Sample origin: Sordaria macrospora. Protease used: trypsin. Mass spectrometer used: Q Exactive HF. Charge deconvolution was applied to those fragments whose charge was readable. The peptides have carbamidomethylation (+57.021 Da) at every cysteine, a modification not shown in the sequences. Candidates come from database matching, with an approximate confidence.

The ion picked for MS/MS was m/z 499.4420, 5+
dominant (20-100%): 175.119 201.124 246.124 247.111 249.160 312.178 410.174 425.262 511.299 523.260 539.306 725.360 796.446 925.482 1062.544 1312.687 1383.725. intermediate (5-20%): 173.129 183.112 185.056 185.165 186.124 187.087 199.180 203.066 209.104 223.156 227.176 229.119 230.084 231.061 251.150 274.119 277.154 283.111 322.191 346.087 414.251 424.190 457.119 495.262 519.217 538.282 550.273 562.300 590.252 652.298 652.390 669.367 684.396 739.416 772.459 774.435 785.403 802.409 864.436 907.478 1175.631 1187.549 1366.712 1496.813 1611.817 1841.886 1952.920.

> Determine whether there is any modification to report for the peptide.
Yes. Present: oxidation on M2.

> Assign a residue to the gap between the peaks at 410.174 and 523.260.
The observed gap, 113.086, agrees with the residue mass of leucine or isoleucine (L/I), 113.084.

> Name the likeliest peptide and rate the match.
- VM[Oxidation]YLEDDDIAHIHEGSLNIHR | firm, 99%

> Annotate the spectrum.
y1 at 175.12, y2 at 312.18, y3 at 425.26, y4 at 539.31, y5 at 652.39, y6 at 739.42, y7 at 796.45, y8 at 925.48, y9 at 1062.54, y10 at 1175.63, y11 at 1312.69, y12 at 1383.73, y13 at 1496.81, y16 at 1841.89, b2 at 247.11, b3 at 410.17, b4 at 523.26, b5 at 652.30, y8-H2O at 907.48, y17-H2O at 1952.92, b2-CH4SO at 183.11, a4 at 495.26, int SL-CO at 173.13, int SL at 201.12, int DD-CO at 203.07, int AH at 209.10, int HI-CO at 223.16, int DI at 229.12, int DD at 231.06, int YL-CO at 249.16, int HI at 251.15, int YL at 277.15, int DDD at 346.09, int M[Oxidation]YL at 424.19

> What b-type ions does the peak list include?
b2, b3, b4 and b5.

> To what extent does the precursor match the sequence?
Calculation gives m/z 499.4424, hence an error of -0.7 ppm.

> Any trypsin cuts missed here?
The peptide contains none.

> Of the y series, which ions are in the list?
y1, y2, y3, y4, y5, y6, y7, y8, y9, y10, y11, y12, y13 and y16.